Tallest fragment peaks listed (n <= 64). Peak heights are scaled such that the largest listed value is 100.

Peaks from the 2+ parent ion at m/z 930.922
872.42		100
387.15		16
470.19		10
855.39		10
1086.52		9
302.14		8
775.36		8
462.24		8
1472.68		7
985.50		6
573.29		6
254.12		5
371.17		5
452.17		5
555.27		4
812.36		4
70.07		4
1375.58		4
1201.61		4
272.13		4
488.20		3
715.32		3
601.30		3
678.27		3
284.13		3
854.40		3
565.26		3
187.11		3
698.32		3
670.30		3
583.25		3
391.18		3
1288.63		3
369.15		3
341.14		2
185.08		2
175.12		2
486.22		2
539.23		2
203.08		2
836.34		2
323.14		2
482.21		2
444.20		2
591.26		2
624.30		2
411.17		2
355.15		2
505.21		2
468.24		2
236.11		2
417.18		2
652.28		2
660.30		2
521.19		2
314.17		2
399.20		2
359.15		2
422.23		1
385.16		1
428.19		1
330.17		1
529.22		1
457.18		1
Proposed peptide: SDVSPSSDTLPPSEASER
How sure: 99%
Modifications: none | Calculated mass: 1859.8385 Da | Matched intensity: 61% | Backbone bonds with an ion: 12 of 17 | Precursor neutral mass: 1859.829 Da | Residues whose order the peaks leave open: S1-D2, D8-T9, S16-R18
Annotation: y3 391.18 | y4 462.24 | y5 591.26 | y6 678.27 | y8 872.42 | y9 985.50 | y11 1201.61 | y11++ 601.30 | y12 1288.63 | y13 1375.58 | y14 1472.68 | b2 203.08 | b3 302.14 | b5 486.22 | y8-H2O 854.40 | y8-NH3 855.39 | b2-H2O 185.08 | b3-H2O 284.13 | b4-H2O 371.17 | b5-H2O 468.24 | b6-H2O 555.27 | y10 or b11 1086.52 | immonium P 70.07

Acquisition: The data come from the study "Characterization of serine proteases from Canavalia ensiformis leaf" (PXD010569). The sample analysed here came from Canavalia ensiformis. The sample: run type: fraction series; material: leaf; extract: water extract, benzamidine-sepharose affinity eluate (serine protease enriched); fraction: gel band 11. Protein digestion was performed with trypsin. MS/MS acquired on Q-Tof micro. MS2 resolution: low (0.5 m/z tolerance).